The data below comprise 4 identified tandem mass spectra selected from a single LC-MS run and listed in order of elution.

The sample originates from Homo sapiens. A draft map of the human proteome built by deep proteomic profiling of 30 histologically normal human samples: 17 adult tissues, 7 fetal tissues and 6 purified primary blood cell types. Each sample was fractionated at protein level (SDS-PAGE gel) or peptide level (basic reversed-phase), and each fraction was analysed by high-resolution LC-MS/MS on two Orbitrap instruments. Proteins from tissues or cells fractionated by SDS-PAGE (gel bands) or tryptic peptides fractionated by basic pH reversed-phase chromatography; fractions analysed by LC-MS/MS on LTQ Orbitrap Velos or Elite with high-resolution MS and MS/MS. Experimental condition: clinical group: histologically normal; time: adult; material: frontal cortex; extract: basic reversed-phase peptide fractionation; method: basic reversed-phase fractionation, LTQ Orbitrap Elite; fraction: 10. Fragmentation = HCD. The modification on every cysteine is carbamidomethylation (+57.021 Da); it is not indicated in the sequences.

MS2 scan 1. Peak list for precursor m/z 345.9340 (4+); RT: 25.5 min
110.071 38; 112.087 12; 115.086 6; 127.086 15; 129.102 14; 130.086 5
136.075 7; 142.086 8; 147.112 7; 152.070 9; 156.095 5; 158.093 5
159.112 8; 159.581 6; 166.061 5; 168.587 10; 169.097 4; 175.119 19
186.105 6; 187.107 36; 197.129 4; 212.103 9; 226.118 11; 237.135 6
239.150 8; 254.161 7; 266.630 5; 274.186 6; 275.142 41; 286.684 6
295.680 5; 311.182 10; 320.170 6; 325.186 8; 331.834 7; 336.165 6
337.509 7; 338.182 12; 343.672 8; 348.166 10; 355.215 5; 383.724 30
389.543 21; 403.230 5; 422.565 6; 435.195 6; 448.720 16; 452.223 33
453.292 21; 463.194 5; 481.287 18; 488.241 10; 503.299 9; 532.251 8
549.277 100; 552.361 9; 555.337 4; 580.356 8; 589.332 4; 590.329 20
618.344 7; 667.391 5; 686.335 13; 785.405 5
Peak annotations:
- y(1)+ +R, 175.12
- y(2)+ +Y, 338.18
- y(3)+ +N, 452.22
- y(4)+ +P, 549.28
- y(4)++, 275.14
- y(5)+ +H, 686.34
- y(5)++, 343.67
- y(6)+ +V, 785.41
- y(8)+++ +PQ, 337.51
- y(9)+++ +R, 389.54
- y(10)+++ +V, 422.57
- b(3)++ +DVR, 186.11
- y(1)-NH3+, 158.09
- y(2)-H2O+, 320.17
- y(3)-NH3+, 435.20
- y(4)-NH3+, 532.25
- y(4)-NH3++, 266.63
- y(7)-NH3++, 448.72
- b(4)-NH3++, 226.12
- a(2)+, 187.11
- int(PN), 212.10
- int(VH), 237.14
- int(RP), 254.16
- int(PQV), 325.19
- int(VRPQ), 481.29
- imm H, 110.07
- imm R-NH3, 112.09
- imm Y, 136.08
Sequences that fit:
#1 DVRPQVHPNYR	very high, 99%
PTMs: none
Elemental formula: C60H93N21O17
Mass error: +0.8 ppm
Explained intensity: 61%
Bonds covered: 9 of 10

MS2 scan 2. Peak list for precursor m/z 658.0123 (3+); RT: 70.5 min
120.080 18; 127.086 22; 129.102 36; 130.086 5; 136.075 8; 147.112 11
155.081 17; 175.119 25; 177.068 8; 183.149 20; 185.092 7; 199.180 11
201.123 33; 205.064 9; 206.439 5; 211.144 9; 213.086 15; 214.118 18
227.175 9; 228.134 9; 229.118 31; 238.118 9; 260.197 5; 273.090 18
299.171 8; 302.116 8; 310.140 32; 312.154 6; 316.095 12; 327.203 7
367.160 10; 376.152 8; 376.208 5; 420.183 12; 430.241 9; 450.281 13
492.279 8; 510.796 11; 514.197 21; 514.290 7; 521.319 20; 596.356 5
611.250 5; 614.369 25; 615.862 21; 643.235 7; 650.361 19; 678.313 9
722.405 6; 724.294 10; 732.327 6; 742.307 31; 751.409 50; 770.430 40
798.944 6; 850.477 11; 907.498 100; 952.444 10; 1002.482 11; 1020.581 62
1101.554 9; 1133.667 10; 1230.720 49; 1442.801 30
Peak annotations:
- y(1)+ +R, 175.12
- y(3)+ +FK, 450.28
- y(4)+ +A, 521.32
- y(5)+ +E, 650.36
- y(6)+ +T, 751.41
- y(6)++, 376.21
- y(7)+ +V, 850.48
- y(8)+ +G, 907.50
- y(9)+ +L, 1020.58
- y(9)++, 510.80
- y(10)+ +I, 1133.67
- y(11)+ +P, 1230.72
- y(11)++, 615.86
- y(13)+ +PD, 1442.80
- y(14)++ +P, 770.43
- y(15)++ +G, 798.94
- b(2)+ +VE, 229.12
- b(3)+ +M[+15.9949], 376.15
- b(7)+, 742.31
- b(9)+ +PI, 952.44
- b(3)-CH4SO+, 312.15
- b(7)-CH4SO+, 678.31
- b(7)-H2O+, 724.29
- a(2)+, 201.12
- int(GP-CO), 127.09
- int(GP), 155.08
- int(M[+15.9949]G-CO), 177.07
- int(PI-CO), 183.15
- int(PD-CO), 185.09
- int(IL-CO), 199.18
- int(M[+15.9949]G), 205.06
- int(PI), 211.14
- int(PD), 213.09
- int(IL), 227.18
- int(M[+15.9949]GP), 302.12
- int(PPD), 310.14
- int(GPPD), 367.16
- imm F, 120.08
Sequences that fit:
#1 VEM[+15.9949]GPPDPILGVTEAFKR	very high, 99%
PTMs: oxidation on M3
Elemental formula: C88H142N22O27S
Mass error: +0.8 ppm
Explained intensity: 74%
Bonds covered: 14 of 17

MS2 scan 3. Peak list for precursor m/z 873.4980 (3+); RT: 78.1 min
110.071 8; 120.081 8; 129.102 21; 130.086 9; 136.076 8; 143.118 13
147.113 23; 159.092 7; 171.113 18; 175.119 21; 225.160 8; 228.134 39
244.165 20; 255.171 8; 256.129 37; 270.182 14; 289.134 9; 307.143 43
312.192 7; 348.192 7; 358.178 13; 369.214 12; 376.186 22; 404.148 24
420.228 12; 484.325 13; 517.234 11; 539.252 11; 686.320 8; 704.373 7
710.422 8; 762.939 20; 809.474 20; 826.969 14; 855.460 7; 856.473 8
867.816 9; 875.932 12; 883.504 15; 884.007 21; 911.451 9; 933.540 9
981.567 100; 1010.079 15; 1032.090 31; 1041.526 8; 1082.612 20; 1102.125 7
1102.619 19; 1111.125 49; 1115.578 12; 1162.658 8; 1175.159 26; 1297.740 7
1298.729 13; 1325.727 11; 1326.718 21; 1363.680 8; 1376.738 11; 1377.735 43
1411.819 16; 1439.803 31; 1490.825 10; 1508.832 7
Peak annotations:
- y(1)+ +R, 175.12
- y(4)+ +VPL, 484.33
- y(6)+ +PE, 710.42
- y(14)++, 762.94
- y(15)++ +Q, 826.97
- y(16)++ +L, 883.50
- y(18)++ +PV, 981.57
- y(19)++ +T, 1032.09
- y(20)++ +T, 1082.61
- y(21)++ +G, 1111.13
- y(22)++ +Q, 1175.16
- b(2)+ +GL, 171.11
- b(3)+ +V, 270.18
- y(21)-H2O++, 1102.13
- y(21)-NH3++, 1102.62
- a(2)+, 143.12
- prec-NH3+++, 867.82
- int(GAV), 228.13
- imm F, 120.08
- y(16)++ 13C, 884.01
Sequences that fit:
#1 GLVQGTTPVLQGLNGAVFRPEVPLR	very high, 99%
PTMs: none
Elemental formula: C118H196N34O33
Mass error: +0.7 ppm
Explained intensity: 43%
Bonds covered: 12 of 24

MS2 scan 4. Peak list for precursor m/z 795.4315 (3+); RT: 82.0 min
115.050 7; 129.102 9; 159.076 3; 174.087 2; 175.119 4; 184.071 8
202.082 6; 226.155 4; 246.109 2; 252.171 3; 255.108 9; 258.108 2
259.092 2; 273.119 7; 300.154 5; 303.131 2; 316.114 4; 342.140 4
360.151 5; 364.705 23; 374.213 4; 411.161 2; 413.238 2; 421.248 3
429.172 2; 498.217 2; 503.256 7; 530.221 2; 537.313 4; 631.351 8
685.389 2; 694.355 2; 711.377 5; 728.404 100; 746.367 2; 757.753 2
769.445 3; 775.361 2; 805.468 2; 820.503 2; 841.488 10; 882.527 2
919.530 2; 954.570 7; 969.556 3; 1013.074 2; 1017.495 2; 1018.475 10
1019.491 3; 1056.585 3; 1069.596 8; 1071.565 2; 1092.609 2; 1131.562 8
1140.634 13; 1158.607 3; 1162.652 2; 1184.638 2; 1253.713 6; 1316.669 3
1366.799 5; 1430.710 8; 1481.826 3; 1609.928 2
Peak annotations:
- y(1)+ +R, 175.12
- y(3)+ +QA, 374.21
- y(4)+ +E, 503.26
- y(5)+ +K, 631.35
- y(6)+ +P, 728.40
- y(6)++, 364.71
- y(7)+ +I, 841.49
- y(7)++, 421.25
- y(8)+ +L, 954.57
- y(9)+ +D, 1069.60
- y(10)+ +A, 1140.63
- y(11)+ +L, 1253.71
- y(12)+ +I, 1366.80
- y(13)+ +D, 1481.83
- y(14)+ +K, 1609.93
- y(14)++, 805.47
- y(17)++ +TNL, 969.56
- y(18)++ +S, 1013.07
- y(19)++ +S, 1056.59
- b(1)+ +[+43.0058]-A, 115.05
- b(2)+ +S, 202.08
- b(3)+ +A, 273.12
- b(4)+ +S, 360.15
- b(8)+, 775.36
- b(10)+ +KD, 1018.48
- b(11)+ +I, 1131.56
- b(14)+ +LAD, 1430.71
- y(6)-NH3+, 711.38
- b(2)-H2O+, 184.07
- b(3)-H2O+, 255.11
- b(4)-H2O+, 342.14
- b(5)-H2O+, 429.17
- b(6)-H2O+, 530.22
- a(2)+, 174.09
- int(SA), 159.08
- int(PK), 226.16
- int(SAS), 246.11
- int(EQ), 258.11
- int(LAD), 300.15
- int(STN), 303.13
- int(DILA), 413.24
Sequences that fit:
#1 [+43.0058]-ASASSTNLKDILADLIPKEQAR	very high, 99%
PTMs: carbamylation on the N-terminus
Elemental formula: C101H174N30O36
Mass error: +0.8 ppm
Explained intensity: 83%
Bonds covered: 18 of 21